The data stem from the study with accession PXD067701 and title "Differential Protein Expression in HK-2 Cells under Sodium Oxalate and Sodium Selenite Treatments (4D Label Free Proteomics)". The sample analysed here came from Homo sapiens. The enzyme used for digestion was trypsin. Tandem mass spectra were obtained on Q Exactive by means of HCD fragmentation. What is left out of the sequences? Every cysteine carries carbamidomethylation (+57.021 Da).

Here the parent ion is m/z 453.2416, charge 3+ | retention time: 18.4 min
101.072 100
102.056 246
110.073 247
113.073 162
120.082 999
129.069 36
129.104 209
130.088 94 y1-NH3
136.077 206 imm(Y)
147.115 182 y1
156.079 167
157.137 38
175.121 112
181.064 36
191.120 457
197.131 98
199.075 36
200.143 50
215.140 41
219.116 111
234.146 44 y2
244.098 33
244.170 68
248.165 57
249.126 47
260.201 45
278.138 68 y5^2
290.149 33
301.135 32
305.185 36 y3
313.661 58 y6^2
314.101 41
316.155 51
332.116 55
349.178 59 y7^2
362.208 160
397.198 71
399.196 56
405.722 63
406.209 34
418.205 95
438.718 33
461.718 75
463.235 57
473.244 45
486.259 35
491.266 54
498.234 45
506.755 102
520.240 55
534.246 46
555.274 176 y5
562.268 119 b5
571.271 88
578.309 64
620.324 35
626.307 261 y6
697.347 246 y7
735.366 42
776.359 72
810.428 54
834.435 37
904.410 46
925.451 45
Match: VAYPMVAAYSASK 90%
Modifications: none | Formula: C62H96N14O18S | Monoisotopic mass: 1356.6748 Da | Explained intensity: 23% | Bond coverage: 7 of 12 | Source protein: 11-beta-hydroxysteroid dehydrogenase 1 (HSD11B1, P28845) | Position in protein: 175-187 | Organism: Homo sapiens | Neutral mass: 1356.703 Da | Order taken from the database: V1-M5, Y9-S10